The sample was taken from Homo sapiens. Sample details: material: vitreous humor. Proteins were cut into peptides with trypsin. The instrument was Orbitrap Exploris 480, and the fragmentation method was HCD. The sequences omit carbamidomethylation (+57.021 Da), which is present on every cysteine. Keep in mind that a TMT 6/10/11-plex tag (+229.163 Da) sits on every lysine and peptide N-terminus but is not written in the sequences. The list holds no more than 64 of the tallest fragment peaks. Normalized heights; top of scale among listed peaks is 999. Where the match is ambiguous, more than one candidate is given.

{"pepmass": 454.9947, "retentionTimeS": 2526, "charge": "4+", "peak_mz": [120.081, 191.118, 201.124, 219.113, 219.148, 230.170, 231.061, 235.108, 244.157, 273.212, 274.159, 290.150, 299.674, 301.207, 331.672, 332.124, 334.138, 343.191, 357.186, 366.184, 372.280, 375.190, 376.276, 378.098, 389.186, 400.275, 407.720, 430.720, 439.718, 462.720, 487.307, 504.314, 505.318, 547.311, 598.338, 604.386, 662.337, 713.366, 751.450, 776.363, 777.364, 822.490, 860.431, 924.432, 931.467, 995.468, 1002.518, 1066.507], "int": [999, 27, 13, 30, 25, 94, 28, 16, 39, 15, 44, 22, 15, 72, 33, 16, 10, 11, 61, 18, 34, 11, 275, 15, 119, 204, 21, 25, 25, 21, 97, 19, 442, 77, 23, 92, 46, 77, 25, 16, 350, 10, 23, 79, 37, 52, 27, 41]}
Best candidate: AVM[Oxidation]DDFAAFVEK
ID confidence: secure, 99%
PTMs: oxidation on M3
Molecular formula: C77[13C]8H131N15[15N]2O24S
Precursor error: +0.8 ppm
Matched intensity: 86%
Cleavages seen: 11 of 11
Neutral mass: 1815.950 Da
Order taken from the database: none
Fragment matches: 120.081: imm F; 191.118: int FA-CO; 219.113: int FA; 230.170: intact tag; 231.061: int DD; 244.157: y2-H2O++; 273.212: a1+; 290.150: int FAA; 301.207: b1+; 334.138: int DFA; 372.280: a2+; 376.276: y1+; 378.098: int M[Oxidation]DD; 400.275: b2+; 487.307: y2-H2O+; 505.318: y2+; 547.311: b3+; 598.338: b4-CH4SO+; 604.386: y3+; 662.337: b4+; 713.366: b5-CH4SO+; 751.450: y4+; 777.364: b5+; 822.490: y5+; 860.431: b6-CH4SO+; 924.432: b6+; 931.467: b7-CH4SO+; 995.468: b7+; 1066.507: b8+